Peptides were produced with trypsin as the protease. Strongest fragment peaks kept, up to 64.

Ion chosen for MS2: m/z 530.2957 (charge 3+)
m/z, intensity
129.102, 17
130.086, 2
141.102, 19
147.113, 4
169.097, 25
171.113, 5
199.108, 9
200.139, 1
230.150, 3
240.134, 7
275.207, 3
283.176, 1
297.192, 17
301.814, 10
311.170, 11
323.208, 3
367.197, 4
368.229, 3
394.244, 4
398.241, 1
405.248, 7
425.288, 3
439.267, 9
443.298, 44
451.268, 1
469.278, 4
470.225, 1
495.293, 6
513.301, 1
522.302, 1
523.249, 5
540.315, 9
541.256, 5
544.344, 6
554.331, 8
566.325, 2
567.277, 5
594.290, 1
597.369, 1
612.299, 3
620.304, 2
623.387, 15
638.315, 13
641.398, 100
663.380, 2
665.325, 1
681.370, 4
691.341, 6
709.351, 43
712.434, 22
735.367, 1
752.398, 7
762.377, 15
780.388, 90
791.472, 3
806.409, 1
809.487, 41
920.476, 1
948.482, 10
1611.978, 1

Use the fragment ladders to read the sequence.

For the precursor at m/z 530.2957 in charge state 3+, the neutral mass is 1587.865 Da.

y ladder, starting at 19.018 for water plus a proton, read from the C-terminus:
y1 147.113: +128.095 = K
y2 275.207: +128.094 = K
y4 443.298: +168.091 = a gap that could be A + P
y5 544.344: +101.046 = T
y6 641.398: +97.054 = P
y7 712.434: +71.036 = A
y8 809.487: +97.053 = P
Delta (MH+ - last y): 779.39 = a gap, left open

Reading the b ions from the N-terminus, with a proton (1.007) as the start:
b(n) 470.225: +469.218 = a gap, left open
b(n) 567.277: +97.052 = P
b(n) 638.315: +71.038 = A
b(n) 709.351: +71.036 = A
b(n) 780.388: +71.037 = A
b(n) 948.482: +168.094 = a gap that could be A + P

Putting the steps together: <469.218>PAAAPAPT<168.091>KK. This is not a full sequence.

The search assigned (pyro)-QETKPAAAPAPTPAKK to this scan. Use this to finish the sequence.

(pyro)-QETK accounts for the 469.218 gap (calc. 469.217).
PA accounts for the 168.091 gap (calc. 168.090).
Peptide mass: 1587.862 Da (calculated).

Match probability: 0.99
Peak annotations: 129.10: y1-H2O, 130.09: y1-NH3, 141.10: int PA-CO, 147.11: y1, 169.10: int PA, 171.11: int PT-CO, 199.11: int PT, 200.14: int AK, 230.15: int TK, 240.13: int PAA, 275.21: y2, 297.19: int KPA, 311.17: int PAAA, 367.20: int PAPT, 368.23: int KPAA, 398.24: int TKPA, 405.25: y8²⁺, 425.29: y4-H2O, 443.30: y4, 470.23: b4, 495.29: int PTPAK, 544.34: y5, 567.28: b5, 620.30: b6-H2O, 623.39: y6-H2O, 638.32: b6, 641.40: y6, 691.34: b7-H2O, 709.35: b7, 712.43: y7, 752.40: a8, 762.38: b8-H2O, 780.39: b8, 791.47: y8-H2O, 809.49: y8, 948.48: b10